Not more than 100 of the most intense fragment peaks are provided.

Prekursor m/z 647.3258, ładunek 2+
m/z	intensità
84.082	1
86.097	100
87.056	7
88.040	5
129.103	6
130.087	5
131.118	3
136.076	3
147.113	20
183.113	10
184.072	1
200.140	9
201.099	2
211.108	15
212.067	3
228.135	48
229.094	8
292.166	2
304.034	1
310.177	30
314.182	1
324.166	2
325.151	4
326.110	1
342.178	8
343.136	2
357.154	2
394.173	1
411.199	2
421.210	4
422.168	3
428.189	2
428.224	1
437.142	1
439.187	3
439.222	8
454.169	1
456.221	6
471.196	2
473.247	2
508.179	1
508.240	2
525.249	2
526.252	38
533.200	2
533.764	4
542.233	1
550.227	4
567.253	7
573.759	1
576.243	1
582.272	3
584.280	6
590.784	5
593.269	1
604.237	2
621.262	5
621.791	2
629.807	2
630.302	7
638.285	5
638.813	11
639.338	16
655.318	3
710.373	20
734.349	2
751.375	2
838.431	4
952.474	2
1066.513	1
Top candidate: LNNNQALSEYK
Conf.: very high, 99%
Other candidates: none close
Modified residues: none | Theoretical neutral mass: 1292.6361 Da | Precursor error: +0.7 ppm | Matched intensity: 85% | Protein's organism: Cryptococcus neoformans | Measured neutral mass: 1292.637 Da
Identified fragments: 86.097 is imm L/I | 228.135 is b2 | 526.252 is y4 | 310.177 is y2 | 710.373 is y6 | 147.113 is y1 | 639.338 is y5 | 211.108 is b2-NH3 | 638.813 is precursor-NH3 2+ | 200.140 is a2 | 229.094 is internal NN | 342.178 is b3 | 439.222 is y3 | 567.253 is b5-NH3 | 87.056 is imm N | 456.221 is b4 | 129.103 is y1-H2O | 584.280 is b5 | 590.784 is y10 2+ | 130.087 is y1-NH3 | 638.285 is b6-NH3 | 838.431 is y7 | 325.151 is b3-NH3 | 421.210 is y3-H2O | 533.764 is y9 2+ | 136.076 is imm Y | 582.272 is y10-NH3 2+ | 655.318 is b6 | 751.375 is b7-NH3 | 324.166 is b3-H2O | 357.154 is internal NNQ | 292.166 is y2-H2O | 471.196 is internal NNNQ | 343.136 is internal NNN | 952.474 is y8 | 508.240 is y4-H2O | 428.189 is internal NNQA | 201.099 is internal NN-CO | 525.249 is y9-NH3 2+ | 1066.513 is y9 | 84.082 is imm K-NH3 | 428.224 is a4 | 314.182 is a3

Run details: The sample was prepared from Cryptococcus neoformans VNI. Cells were broken by bead beating in lysis buffer and the cytoplasmic extract was cleaned on a concentrator gel. Proteins were reduced, alkylated and digested in-gel with trypsin. Label-free nanoLC-MS/MS was run on an EASY-nLC1000 with a Q Exactive HF. Sample details: strain: clinical isolate 2807 (VNI); material: cytoplasmic protein extract of yeast cells; medium: minimal medium. Cleavage enzyme: trypsin. Instrument = Q Exactive HF.